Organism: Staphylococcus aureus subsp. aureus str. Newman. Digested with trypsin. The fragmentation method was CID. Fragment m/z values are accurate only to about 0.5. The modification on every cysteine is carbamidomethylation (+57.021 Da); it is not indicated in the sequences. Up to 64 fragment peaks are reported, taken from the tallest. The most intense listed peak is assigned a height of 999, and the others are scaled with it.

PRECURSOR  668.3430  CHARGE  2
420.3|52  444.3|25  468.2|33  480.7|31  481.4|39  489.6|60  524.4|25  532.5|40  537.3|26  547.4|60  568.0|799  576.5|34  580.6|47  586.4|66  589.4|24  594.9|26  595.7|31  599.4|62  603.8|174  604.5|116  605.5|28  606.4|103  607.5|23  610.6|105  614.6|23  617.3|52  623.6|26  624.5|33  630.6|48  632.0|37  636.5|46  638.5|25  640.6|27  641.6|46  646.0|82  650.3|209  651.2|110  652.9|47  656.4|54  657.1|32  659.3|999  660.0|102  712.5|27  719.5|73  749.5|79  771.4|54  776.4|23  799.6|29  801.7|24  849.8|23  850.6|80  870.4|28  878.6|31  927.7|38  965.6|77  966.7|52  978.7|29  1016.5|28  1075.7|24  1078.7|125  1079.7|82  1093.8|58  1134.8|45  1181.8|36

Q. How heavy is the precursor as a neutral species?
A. The value is 1334.671 Da, the product of (m/z − 1.00728) and 2.

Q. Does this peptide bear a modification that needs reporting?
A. Yes. Modification entry: a heavy SILAC label on K9 and a heavy SILAC label on K11.

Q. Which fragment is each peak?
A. 420.3 is y3+; 468.2 is b4-H2O+; 599.4 is b5-H2O+; 603.8 is y10++; 606.4 is y5+; 607.5 is y5+ 13C; 617.3 is b5+; 659.3 is p-H2O++; 712.5 is b6-H2O+; 719.5 is y6+; 850.6 is y7+; 978.7 is y8+

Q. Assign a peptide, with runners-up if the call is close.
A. EIDQMIADK(+8.01)EK(+8.01) [confident, 99%]